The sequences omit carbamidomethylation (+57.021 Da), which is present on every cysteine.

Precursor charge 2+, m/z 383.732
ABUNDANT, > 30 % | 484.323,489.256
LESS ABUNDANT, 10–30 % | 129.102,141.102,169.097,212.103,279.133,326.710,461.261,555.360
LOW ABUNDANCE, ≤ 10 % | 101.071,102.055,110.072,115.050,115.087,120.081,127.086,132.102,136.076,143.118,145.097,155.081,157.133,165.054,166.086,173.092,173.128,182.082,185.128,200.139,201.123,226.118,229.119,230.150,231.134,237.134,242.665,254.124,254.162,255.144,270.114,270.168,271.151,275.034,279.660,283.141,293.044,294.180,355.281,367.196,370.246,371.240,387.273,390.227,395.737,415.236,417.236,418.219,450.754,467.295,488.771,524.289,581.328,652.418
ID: GGPAPRVL
Assignment confidence: very strong
Other contenders: none close
Modified residues: none
Molecular formula: C34H59N11O9
Calculated mass: 765.4497 Da
Order taken from the database: R6-V7
Peak identities:
484.32  y4
555.36  y5
326.71  y6 2+
141.10  internal-PA-CO
212.10  b3
169.10  internal-PA
652.42  y6
255.14  a4
115.05  b2
254.16  internal-PR
127.09  internal-GP-CO
242.67  y4 2+
283.14  b4
132.10  y1
155.08  internal-GP
387.27  y3
467.30  y4-NH3
226.12  internal-GPA
370.25  y3-NH3

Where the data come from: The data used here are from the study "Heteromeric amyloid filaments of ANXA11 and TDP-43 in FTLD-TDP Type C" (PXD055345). Sample source (organism): Homo sapiens. Experimental condition: material: prefrontal cortex, sarkosyl-insoluble filament extract; clinical group: FTLD-TDP type C; extract: sarkosyl-insoluble, chymotrypsin digest; fraction: 2. Digestion was done with chymotrypsin. Setup: Q Exactive Plus, HCD.